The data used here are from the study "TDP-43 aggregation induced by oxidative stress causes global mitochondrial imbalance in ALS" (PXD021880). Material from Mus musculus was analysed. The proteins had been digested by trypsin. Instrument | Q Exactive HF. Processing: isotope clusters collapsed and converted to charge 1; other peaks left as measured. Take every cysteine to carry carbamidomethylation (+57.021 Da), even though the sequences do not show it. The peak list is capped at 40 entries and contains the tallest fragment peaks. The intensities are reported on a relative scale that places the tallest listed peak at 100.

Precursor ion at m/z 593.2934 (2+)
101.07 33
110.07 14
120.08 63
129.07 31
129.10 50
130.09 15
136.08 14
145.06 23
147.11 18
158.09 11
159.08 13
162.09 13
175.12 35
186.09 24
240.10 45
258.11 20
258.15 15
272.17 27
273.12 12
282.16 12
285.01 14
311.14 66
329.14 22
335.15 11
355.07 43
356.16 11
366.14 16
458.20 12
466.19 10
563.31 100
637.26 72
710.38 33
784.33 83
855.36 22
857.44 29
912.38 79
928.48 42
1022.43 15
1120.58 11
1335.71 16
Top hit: EQAFFPGHPR (prob. 99%)
PTMs: none; Elemental formula: C55H76N16O14; Calculated mass: 1184.5727 Da; Cleavages seen: 6 of 9; Source protein: OTTMUSG00000019138 protein (Gm10439, Q32MH1); Species: Mus musculus; Precursor neutral mass: 1184.572 Da
Interpreted peaks: {"y1": 175.12, "y2": 272.17, "y5": 563.31, "y5++": 282.16, "y6": 710.38, "y7": 857.44, "y8": 928.48, "b2": 258.11, "b3": 329.14, "y1-NH3": 158.09, "b2-H2O": 240.10, "b3-H2O": 311.14, "b4-H2O": 458.20, "immonium Q": 101.07, "immonium H": 110.07, "immonium F": 120.08}